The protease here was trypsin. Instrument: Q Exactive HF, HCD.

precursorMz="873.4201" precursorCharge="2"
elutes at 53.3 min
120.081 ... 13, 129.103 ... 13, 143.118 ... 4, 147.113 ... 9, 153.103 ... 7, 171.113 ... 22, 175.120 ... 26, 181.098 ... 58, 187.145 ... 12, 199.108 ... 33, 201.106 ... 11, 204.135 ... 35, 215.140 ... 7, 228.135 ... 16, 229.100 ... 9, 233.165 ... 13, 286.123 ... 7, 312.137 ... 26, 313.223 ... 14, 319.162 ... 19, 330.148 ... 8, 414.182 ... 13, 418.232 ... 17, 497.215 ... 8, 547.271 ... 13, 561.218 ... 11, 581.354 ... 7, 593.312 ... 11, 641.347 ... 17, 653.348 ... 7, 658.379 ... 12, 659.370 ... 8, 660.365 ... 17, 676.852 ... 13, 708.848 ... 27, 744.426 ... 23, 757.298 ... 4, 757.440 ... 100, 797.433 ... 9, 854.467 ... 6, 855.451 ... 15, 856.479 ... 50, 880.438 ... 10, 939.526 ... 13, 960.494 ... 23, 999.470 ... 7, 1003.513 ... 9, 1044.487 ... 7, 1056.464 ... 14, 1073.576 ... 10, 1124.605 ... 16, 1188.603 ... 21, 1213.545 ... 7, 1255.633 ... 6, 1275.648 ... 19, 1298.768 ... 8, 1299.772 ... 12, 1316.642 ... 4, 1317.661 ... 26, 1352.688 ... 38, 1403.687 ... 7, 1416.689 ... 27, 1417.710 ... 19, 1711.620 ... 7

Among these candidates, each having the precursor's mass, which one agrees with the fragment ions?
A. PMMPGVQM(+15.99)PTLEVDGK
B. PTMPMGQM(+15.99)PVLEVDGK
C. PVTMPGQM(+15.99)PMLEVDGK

It is B, PTMPMGQM(+15.99)PVLEVDGK. Matched ions (b and y): 7 for A, 12 for B and 6 for C.

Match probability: 99%
Explained peaks:
181.10: b2-H2O
856.48: y8
1352.69: y13-CH4SO
204.14: y2
199.11: b2
1416.69: y13
708.85: y13(2+)
312.14: b3-H2O
171.11: a2
1188.60: y11
319.16: y3
418.23: y4
676.85: y13-CH4SO(2+)
129.10: y1-H2O
547.27: y5
414.18: int. PMGQ
561.22: int. PMGQM(+15.99)
1003.51: y9
147.11: y1
330.15: b3
286.12: int. PMG
653.35: int. PVLEVD
1255.63: y12-CH4SO